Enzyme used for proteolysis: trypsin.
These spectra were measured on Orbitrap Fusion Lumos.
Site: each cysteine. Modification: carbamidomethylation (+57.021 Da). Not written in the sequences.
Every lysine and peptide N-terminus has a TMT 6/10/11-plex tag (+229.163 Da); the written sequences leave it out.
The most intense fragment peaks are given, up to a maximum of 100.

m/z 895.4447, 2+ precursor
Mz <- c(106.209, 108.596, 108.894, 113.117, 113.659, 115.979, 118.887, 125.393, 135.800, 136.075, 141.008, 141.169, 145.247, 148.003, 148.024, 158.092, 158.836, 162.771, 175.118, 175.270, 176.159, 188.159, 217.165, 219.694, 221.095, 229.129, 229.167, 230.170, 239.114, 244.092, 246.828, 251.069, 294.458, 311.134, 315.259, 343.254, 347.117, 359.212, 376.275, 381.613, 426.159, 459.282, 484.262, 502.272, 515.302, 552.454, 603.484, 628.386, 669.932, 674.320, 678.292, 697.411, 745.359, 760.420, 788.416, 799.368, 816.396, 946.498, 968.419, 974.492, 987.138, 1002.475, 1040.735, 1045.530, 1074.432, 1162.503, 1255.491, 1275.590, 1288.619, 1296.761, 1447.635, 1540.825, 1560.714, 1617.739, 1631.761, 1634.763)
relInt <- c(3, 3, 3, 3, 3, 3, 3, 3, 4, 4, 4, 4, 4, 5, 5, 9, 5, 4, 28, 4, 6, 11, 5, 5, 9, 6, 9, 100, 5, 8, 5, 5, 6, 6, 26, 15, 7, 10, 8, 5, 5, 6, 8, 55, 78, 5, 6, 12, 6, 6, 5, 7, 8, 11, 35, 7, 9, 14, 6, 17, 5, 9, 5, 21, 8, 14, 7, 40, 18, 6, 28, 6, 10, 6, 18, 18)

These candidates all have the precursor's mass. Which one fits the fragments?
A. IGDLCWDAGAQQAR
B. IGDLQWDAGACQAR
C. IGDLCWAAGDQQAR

Chosen: C (IGDLCWAAGDQQAR). Ion matches (b and y): 13 for A, 7 for B and 16 for C.

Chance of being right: 0.99
Identified fragments:
y1: 175.118
y4: 502.272
y6: 674.320
y7: 745.359
y8: 816.396
y9: 1002.475
y10: 1162.503
y11: 1275.590
y13: 1447.635
b1: 343.254
b3: 515.302
b4: 628.386
b5: 788.416
b6: 974.492
b7: 1045.530
b10: 1288.619
y1-NH3: 158.092
y2-NH3: 229.129
y4-H2O: 484.262
y8-NH3: 799.368
a1: 315.259
a5: 760.420
a6: 946.498
internal DQ: 244.092
internal CW: 347.117
intact tag: 230.170